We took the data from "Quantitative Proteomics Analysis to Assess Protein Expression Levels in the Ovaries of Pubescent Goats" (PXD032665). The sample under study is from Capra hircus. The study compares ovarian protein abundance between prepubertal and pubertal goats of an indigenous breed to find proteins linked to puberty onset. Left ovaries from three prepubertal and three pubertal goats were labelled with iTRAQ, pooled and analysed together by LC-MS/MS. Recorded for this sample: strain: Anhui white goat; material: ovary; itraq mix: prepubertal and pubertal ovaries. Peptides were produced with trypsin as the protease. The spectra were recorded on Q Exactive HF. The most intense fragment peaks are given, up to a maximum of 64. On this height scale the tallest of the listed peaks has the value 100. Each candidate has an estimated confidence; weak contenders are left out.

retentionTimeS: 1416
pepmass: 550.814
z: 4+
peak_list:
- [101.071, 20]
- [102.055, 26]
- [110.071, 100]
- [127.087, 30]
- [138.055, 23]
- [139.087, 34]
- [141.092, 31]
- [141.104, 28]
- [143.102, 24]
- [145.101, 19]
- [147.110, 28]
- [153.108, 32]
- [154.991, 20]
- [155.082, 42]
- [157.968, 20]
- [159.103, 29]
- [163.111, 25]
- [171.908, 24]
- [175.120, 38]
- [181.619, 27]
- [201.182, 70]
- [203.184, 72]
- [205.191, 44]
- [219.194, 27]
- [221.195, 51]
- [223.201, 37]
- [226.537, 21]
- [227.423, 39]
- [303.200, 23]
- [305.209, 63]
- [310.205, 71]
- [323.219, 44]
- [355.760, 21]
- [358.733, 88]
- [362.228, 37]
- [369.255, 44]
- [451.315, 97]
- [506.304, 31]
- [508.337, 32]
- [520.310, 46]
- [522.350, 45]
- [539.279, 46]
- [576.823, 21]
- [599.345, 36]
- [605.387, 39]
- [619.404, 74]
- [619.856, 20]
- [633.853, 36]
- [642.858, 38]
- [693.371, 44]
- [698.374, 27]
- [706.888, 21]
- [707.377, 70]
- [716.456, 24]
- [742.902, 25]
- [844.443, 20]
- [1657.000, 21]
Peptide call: (itraq8)-K(itraq8)C(pam)QASSEAPPAK(itraq8)
Confidence: more likely than not
Marked peaks: 101.07 imm. Q, 102.06 imm. E, 305.21 tag ion, 310.21 y3^2, 358.73 y4^2, 369.26 b1^2, 451.32 y1, 520.31 b3^2, 522.35 y2, 599.35 b5^2, 619.40 y3, 633.85 b6-H2O^2, 642.86 b6^2, 698.37 b7-H2O^2, 707.38 b7^2, 716.46 y4, 742.90 b8^2